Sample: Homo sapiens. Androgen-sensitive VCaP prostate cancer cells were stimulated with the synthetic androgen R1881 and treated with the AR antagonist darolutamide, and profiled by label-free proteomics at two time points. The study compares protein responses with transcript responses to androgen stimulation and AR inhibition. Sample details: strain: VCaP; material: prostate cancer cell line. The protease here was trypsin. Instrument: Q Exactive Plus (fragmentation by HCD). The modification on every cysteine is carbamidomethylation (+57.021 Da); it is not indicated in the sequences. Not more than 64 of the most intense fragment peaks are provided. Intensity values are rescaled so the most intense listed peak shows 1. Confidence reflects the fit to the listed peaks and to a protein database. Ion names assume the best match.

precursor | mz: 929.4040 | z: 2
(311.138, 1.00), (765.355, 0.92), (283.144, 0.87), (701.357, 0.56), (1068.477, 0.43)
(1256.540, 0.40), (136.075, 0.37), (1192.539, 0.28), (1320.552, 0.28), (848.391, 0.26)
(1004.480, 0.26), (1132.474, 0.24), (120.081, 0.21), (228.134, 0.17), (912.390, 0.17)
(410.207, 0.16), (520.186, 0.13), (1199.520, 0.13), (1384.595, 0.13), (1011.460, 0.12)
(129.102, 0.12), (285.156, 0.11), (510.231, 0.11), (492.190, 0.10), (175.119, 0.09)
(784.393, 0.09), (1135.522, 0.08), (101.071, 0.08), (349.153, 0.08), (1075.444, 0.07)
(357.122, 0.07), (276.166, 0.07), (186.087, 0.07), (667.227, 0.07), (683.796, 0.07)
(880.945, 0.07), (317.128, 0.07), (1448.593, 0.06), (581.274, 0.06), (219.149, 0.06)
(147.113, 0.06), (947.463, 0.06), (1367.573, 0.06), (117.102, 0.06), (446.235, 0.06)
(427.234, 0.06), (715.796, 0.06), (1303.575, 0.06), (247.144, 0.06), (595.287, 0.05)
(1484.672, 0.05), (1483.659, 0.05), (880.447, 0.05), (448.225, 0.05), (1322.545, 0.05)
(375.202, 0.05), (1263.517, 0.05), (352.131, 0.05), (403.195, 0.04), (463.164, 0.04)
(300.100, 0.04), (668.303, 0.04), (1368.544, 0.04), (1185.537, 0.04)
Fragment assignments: b2 at 311.138; y7 at 765.355; a2 at 283.144; y7-CH4SO at 701.357; y10-CH4SO at 1068.477; y12-CH4SO at 1256.540; Y immonium at 136.075; y8-CH4SO at 848.391; y10 at 1132.474; F immonium at 120.081; int VQ at 228.134; y8 at 912.390; b3 at 410.207; y11-CH4SO at 1199.520; y13-CH4SO at 1384.595; y9-CH4SO at 1011.460; int VQG at 285.156; y4 at 510.231; y1 at 175.119; Q immonium at 101.071; y9 at 1075.444; y2 at 276.166; int QG at 186.087; int QGM at 317.128; y13 at 1448.593; y5 at 581.274; int FV-CO at 219.149; y4-CH4SO at 446.235; y13-H2O 2+ at 715.796; int FV at 247.144; b5 at 595.287; y14-CH4SO isotope at 1484.672; y14-CH4SO at 1483.659; int FVQ at 375.202; y11 at 1263.517; int MGY at 352.131; y6 at 668.303
Likeliest peptide: YFVQGMGYM[Oxidation]PSASM[Oxidation]TR
Estimated confidence: 0.99
PTMs: oxidation on M9 and oxidation on M14
Formula: C80H120N20O25S3
Calculated mass: 1856.7896 Da
Mass error: +2.1 ppm
Explained intensity: 76%
Cleavages seen: 12 of 15
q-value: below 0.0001
Protein: Protein NDRG1 (NDRG1, Q92597)
Protein's organism: Homo sapiens
Neutral mass: 1856.793 Da